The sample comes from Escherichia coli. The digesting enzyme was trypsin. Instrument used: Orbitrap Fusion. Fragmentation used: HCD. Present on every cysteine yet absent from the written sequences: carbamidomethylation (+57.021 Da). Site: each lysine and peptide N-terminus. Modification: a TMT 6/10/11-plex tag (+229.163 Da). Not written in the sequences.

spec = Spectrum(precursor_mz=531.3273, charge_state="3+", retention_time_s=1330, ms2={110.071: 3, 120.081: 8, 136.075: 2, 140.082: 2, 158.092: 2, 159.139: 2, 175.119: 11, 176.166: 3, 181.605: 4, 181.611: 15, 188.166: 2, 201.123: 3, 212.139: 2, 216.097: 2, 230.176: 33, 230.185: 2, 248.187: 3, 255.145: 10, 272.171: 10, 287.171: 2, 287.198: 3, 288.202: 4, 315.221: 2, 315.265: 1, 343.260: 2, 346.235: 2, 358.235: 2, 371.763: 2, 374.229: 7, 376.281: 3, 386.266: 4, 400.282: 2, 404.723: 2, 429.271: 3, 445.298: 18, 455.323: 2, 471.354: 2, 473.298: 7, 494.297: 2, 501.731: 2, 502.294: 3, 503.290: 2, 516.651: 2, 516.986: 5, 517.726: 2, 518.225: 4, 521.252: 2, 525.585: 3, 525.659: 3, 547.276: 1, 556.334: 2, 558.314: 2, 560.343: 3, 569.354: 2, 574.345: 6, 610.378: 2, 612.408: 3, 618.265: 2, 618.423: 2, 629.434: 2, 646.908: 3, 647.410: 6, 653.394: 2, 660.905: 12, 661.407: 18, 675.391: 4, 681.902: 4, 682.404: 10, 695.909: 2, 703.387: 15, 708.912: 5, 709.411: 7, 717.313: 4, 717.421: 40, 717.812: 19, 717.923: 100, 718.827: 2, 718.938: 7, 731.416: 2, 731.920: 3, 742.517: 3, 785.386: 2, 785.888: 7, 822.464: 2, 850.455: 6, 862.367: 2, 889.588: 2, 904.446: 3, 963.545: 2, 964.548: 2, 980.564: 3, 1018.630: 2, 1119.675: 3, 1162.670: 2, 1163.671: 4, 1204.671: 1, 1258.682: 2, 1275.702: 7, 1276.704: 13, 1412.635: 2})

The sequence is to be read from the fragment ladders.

The neutral mass calculated from the precursor m/z 531.3273 and charge 3+ is 1590.960 Da.

y series read C-terminus first; origin at water plus a proton (19.018):
y1 175.119: +156.101 = R
y2 272.171: +97.052 = P
y3 629.434: +357.263 = K(+229.16)
y4 742.517: +113.083 = L/I
y5 889.588: +147.071 = F
y6 1018.630: +129.042 = E
y7 1119.675: +101.045 = T
MH+ minus the last y ion: 472.29 = possibly R + S, after taking off the terminal +229.16

b ladder (N-terminus first), start = proton (1.007):
b2 374.229: +373.222 = possibly G + S, after taking off the terminal +229.16
b3 473.298: +99.069 = V
b4 574.345: +101.047 = T
b5 703.387: +129.042 = E
b6 850.455: +147.068 = F
b7 963.545: +113.090 = L/I
The gap from the last b ion to the whole peptide (MH+, less water) is 610.41, which corresponds to residues not identified by this step

Putting the steps together: <373.222>VTEFLKPR. This is not a full sequence. Leu and Ile weigh the same, so both are written L.

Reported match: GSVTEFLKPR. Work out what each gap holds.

The gap of 373.222 is (+229.16)-GS, calculated 373.216.
Peptide mass: 1590.950 Da (calculated).

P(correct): 0.99
Matched peaks: 120.081 [imm. F], 158.092 [y(1)-NH3], 175.119 [y(1)], 255.145 [y(2)-NH3], 272.171 [y(2)], 315.221 [y(3)^2], 346.235 [a(2)], 371.763 [y(4)^2], 374.229 [b(2)], 445.298 [y(5)^2], 473.298 [b(3)], 556.334 [b(4)-H2O], 560.343 [y(7)^2], 574.345 [b(4)], 612.408 [y(3)-NH3], 618.423 [int(FLK)], 629.434 [y(3)], 653.394 [y(9)^2], 660.905 [b(8)^2], 661.407 [b(8)^2 isotope], 675.391 [a(5)], 703.387 [b(5)], 742.517 [y(4)], 822.464 [a(6)], 850.455 [b(6)], 889.588 [y(5)], 963.545 [b(7)], 1018.630 [y(6)], 1119.675 [y(7)]